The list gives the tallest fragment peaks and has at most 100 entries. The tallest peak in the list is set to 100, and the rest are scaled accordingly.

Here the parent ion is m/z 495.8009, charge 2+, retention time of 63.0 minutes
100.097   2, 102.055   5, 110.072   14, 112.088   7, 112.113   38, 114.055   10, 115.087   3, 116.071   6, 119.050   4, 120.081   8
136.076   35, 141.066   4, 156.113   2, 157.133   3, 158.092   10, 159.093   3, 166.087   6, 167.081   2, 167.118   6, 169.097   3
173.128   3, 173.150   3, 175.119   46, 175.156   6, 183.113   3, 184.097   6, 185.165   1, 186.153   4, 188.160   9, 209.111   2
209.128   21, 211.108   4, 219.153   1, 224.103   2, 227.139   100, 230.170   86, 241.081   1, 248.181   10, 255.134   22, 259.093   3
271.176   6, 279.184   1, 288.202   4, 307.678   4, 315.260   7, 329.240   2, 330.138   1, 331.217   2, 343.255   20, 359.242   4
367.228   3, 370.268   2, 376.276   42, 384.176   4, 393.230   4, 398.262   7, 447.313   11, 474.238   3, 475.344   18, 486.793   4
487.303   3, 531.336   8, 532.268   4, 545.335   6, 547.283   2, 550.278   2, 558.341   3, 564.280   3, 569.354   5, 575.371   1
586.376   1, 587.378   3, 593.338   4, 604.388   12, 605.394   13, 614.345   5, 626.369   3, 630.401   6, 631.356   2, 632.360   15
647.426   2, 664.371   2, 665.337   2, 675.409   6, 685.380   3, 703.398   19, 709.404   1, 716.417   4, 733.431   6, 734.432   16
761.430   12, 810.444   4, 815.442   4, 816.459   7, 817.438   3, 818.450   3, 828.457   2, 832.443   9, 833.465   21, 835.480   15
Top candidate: (tmt)-PAFSAIR (confident, 98%)
Modifications: a TMT 6/10/11-plex tag on the N-terminus; Monoisotopic mass: 989.5861 Da; Precursor mass error: +1.2 ppm; Explained intensity: 26%; Source protein: Complement C1q subcomponent subunit A (C1QA, A0ABI8A7P4); Species: Felis catus; Measured neutral mass: 989.587 Da
Ions assigned:
112.088  Imm-R-NH3
120.081  Imm-F
158.092  y1-NH3
175.119  y1
230.170  intact tag
271.176  y2-NH3
288.202  y2
359.242  y3
370.268  a2
398.262  b2
486.793  p-H2O++
545.335  b3
593.338  y5
614.345  b4-H2O
632.360  b4
664.371  y6
685.380  b5-H2O
703.398  b5

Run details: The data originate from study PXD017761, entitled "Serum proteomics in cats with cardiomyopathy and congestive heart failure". Origin (species): Felis catus. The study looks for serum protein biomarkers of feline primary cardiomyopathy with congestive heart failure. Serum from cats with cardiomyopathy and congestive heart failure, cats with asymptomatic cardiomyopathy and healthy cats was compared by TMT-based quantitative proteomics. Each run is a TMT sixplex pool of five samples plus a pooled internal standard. Experimental condition: material: serum. The sample was digested using trypsin. These spectra were measured on Q Exactive.